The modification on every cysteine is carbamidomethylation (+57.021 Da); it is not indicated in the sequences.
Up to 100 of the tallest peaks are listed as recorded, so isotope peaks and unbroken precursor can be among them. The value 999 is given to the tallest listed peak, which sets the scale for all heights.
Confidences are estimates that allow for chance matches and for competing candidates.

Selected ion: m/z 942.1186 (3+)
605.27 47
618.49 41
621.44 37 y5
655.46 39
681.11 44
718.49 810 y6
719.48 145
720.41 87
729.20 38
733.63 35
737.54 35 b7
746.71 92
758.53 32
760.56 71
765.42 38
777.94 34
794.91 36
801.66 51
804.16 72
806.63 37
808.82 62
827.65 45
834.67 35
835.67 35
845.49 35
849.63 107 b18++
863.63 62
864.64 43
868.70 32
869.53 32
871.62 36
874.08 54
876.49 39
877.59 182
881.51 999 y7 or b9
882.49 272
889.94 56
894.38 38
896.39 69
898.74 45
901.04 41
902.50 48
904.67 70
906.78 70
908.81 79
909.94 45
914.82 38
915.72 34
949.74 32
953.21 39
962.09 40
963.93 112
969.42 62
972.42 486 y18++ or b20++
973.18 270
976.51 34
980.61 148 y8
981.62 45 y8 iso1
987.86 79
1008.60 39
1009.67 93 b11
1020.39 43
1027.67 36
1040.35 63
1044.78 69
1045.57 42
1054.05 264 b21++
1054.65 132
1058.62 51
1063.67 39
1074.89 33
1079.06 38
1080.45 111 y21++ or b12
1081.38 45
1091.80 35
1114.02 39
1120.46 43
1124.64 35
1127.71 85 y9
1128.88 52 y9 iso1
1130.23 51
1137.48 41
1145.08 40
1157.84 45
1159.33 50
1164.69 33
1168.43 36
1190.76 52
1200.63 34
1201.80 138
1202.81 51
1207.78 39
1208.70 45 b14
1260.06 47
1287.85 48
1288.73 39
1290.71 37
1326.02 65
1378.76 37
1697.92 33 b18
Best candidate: YFAGNLASGGAAGATS[Formyl]LCFVYPLDFAR - 0.30; else YFAGNLASGGAAGAT[Formyl]SLCFVYPLDFAR - 0.05
Localization is not certain.

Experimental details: The study's record names Mus musculus and Rattus norvegicus. Experimental condition: material: brain membrane fraction; treatment: affinity purification with anti-XKR6; method: Orbitrap Elite, CID top10. The protein sample was treated with trypsin for digestion. Fragment tolerance: 0.5 m/z.